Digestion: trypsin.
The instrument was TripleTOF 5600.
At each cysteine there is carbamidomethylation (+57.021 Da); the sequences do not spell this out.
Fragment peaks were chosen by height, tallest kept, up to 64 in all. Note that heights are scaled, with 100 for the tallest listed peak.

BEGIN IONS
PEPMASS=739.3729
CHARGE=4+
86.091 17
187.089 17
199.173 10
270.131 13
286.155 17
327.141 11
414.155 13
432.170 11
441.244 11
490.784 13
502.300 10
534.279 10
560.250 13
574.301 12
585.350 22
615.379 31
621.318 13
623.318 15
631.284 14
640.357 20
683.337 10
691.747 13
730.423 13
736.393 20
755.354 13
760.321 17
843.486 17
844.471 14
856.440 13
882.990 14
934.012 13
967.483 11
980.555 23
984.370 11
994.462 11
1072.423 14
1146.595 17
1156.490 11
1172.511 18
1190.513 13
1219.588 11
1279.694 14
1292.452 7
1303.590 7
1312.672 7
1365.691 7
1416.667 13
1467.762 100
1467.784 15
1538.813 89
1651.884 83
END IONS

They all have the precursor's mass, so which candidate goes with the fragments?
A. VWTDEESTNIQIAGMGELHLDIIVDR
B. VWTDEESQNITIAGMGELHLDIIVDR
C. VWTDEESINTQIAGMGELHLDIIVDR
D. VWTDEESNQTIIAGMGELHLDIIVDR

D, sequence VWTDEESNQTIIAGMGELHLDIIVDR. Matches among the b and y ions: 16 for A, 16 for B, 16 for C and 18 for D.

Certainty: confident
Assigned peaks: 502.300 [y4+], 615.379 [y5+], 730.423 [y6+], 843.486 [y7+], 980.555 [y8+], 490.784 [y8++], 1279.694 [y11+], 640.357 [y11++], 1467.762 [y13+], 1538.813 [y14+], 1651.884 [y15+], 882.990 [y16++], 286.155 [b2+], 631.284 [b5+], 760.321 [b6+], 1190.513 [b10+], 1303.590 [b11+], 1416.667 [b12+], 1072.423 [b9-NH3+]